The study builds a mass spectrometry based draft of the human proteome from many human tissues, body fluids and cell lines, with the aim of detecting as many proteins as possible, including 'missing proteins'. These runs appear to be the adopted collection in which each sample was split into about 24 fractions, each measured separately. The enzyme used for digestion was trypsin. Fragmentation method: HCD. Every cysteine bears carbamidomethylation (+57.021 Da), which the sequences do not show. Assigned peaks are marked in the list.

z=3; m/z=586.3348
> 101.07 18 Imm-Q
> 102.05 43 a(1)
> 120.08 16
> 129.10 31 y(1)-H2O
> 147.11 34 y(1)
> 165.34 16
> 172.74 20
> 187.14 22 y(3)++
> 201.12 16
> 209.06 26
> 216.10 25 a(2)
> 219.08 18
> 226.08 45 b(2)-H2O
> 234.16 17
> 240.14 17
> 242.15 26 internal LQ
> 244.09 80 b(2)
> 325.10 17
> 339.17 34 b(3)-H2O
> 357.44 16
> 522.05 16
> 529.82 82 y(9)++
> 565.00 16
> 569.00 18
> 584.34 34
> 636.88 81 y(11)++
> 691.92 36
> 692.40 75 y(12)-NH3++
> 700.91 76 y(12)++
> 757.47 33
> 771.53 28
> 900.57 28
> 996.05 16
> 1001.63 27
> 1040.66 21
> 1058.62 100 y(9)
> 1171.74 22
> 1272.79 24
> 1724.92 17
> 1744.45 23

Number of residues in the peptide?
The peptide has 15 residues.

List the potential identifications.
ENLQTLGTEIERLIK
Assignment confidence: 99%
Next best: n/a

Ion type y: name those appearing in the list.
y1, y3, y9, y11 and y12.

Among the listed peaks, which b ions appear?
b2.